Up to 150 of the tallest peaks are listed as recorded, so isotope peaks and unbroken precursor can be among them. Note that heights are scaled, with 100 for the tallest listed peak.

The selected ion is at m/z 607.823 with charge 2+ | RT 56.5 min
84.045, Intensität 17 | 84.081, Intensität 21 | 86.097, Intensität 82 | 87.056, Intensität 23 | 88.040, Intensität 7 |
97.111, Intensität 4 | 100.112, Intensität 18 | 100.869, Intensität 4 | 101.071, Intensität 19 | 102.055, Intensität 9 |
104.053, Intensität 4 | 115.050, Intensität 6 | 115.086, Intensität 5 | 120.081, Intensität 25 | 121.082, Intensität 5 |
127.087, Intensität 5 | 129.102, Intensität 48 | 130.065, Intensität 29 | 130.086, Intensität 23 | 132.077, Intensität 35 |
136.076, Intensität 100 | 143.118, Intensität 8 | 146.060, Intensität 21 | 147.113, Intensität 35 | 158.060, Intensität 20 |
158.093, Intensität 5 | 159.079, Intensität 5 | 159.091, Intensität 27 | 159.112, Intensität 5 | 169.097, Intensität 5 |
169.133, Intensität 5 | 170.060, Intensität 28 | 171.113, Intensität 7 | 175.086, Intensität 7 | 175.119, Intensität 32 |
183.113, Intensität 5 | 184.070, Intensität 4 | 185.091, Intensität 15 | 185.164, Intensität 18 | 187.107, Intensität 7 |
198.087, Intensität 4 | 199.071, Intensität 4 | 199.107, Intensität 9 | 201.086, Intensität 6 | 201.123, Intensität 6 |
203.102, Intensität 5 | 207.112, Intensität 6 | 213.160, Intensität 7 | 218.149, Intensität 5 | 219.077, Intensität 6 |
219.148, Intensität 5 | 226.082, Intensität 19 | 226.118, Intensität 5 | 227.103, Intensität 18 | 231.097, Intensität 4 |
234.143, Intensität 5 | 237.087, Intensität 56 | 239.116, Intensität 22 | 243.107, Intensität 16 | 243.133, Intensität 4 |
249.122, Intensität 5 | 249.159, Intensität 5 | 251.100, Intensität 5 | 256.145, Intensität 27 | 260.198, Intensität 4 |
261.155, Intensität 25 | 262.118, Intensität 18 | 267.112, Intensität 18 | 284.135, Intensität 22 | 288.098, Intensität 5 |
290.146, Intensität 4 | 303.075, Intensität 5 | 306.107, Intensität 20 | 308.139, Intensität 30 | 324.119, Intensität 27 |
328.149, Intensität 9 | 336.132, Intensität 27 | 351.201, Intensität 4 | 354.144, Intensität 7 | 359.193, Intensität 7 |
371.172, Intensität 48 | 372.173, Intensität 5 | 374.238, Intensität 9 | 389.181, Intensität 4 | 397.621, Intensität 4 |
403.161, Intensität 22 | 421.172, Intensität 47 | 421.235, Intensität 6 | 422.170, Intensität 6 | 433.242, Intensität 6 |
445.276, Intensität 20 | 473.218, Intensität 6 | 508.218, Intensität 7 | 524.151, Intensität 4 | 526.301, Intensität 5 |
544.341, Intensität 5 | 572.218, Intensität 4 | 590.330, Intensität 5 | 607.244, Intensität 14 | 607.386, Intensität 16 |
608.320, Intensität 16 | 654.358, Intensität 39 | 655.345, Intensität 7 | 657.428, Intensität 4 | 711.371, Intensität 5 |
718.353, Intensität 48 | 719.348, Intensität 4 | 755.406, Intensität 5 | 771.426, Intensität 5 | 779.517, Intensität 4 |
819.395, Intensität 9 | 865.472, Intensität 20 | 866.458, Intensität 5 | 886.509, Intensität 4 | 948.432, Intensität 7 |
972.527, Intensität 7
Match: NQGEELVALNK (very strong, 99%)
Modified residues: none
Intensity explained: 23%
Cleavages seen: 7 of 10
Neutral mass: 1213.631 Da
Order not shown by the fragments: N1-Q2, G3-E5
Marked peaks: 84.045 imm E-H2O, 84.081 imm K-NH3, 86.097 imm L/I, 87.056 a1, 101.071 imm Q, 102.055 imm E, 129.102 y1-H2O, 130.086 y1-NH3, 147.113 y1, 226.082 b2-NH3, 243.107 b2, 261.155 y2, 374.238 y3, 445.276 y4, 544.341 y5, 657.428 y6, 972.527 y9

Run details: Experimental condition: organism: human gut metagenome; material: feces; clinical group: idiopathic REM sleep behaviour disorder. Cleavage enzyme: trypsin. The instrument in this experiment was Q Exactive HF.